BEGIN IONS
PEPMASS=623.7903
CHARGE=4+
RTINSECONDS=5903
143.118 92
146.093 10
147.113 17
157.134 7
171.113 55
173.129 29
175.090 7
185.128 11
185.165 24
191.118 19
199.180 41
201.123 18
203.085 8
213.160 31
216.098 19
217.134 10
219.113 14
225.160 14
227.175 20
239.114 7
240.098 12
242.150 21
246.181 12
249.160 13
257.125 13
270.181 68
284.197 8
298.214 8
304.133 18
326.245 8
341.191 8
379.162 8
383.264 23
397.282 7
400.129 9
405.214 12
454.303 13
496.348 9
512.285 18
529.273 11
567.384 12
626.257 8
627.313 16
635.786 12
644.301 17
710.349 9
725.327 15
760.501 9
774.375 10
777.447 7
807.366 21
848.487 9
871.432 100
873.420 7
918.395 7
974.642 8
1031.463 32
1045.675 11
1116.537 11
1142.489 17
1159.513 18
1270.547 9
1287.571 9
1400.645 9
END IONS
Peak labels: 147.11 [y1+]; 341.19 [y3+]; 529.27 [y5+]; 644.30 [y6+]; 807.37 [y7+]; 918.40 [y8-NH3+]; 217.13 [a2+]
Likeliest peptide: PFIDLHYMVYMFQYDSTHGK
Est. probability: 85%
Alternatives: anything else (15%)
Mods: none
Molecular formula: C117H162N26O31S2
Calculated mass: 2491.1341 Da
Mass error: -0.8 ppm
Share of listed intensity explained: 8%
Measured neutral mass: 2491.132 Da
Specificity: one end was not made by the enzyme
Order not shown by the fragments: P1-Q13, S16-T17, H18-G19

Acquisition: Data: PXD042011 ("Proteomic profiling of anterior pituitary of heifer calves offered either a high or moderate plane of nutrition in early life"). The analysed material came from Bos taurus. Sample details: material: anterior pituitary; time: 21 weeks of age. Digestion: trypsin. The peptide ions were fragmented by HCD; the mass spectrometer was Q Exactive HF.